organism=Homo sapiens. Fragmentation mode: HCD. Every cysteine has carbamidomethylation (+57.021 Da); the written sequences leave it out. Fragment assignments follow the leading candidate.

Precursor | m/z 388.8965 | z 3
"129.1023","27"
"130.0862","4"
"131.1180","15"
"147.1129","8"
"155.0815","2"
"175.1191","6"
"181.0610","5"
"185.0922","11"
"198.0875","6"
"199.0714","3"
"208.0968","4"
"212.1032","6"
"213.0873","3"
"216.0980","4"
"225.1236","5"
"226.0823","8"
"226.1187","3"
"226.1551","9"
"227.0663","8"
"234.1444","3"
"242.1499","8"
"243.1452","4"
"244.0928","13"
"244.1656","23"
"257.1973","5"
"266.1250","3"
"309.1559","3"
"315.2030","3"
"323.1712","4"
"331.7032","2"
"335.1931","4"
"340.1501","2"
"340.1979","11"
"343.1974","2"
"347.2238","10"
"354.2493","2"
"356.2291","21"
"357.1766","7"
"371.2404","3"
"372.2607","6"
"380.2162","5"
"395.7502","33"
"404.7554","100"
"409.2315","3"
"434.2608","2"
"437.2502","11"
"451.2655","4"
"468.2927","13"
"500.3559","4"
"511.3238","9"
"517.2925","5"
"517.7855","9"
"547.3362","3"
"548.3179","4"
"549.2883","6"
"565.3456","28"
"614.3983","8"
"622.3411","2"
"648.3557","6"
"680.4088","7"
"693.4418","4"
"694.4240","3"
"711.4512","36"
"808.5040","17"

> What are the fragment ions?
{"y1-H2O": 129.1023, "y1-NH3": 130.0862, "y1": 147.1129, "int. DP-CO": 185.0922, "int. PN": 212.1032, "int. DP": 213.0873, "int. QD-CO": 216.0980, "b2-NH3": 225.1236, "y2-H2O": 226.1551, "b2": 242.1499, "int. NK": 243.1452, "int. QD": 244.0928, "y2": 244.1656, "int. KK": 257.1973, "int. PPN": 309.1559, "b3-NH3": 340.1501, "int. PNK": 340.1979, "y3-H2O": 354.2493, "y6 2+": 356.2291, "b3": 357.1766, "int. NKK": 371.2404, "y3": 372.2607, "y7 2+": 404.7554, "int. PPNK": 437.2502, "int. PNKK": 468.2927, "y4": 500.3559, "y9-H2O 2+": 517.2925, "y9-NH3 2+": 517.7855, "int. PPNKK": 565.3456, "y5": 614.3983, "y6-NH3": 694.4240, "y6": 711.4512, "y7": 808.5040}

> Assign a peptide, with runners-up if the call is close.
LQDPPNKKPK (prob. 99%)

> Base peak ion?
It is y7 2+ at m/z 404.7554: the last 7 residues (PPNKKPK), charge 2+.

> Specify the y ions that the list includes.
y1, y2, y3, y4, y5, y6 and y7.

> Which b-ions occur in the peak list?
b2 and b3.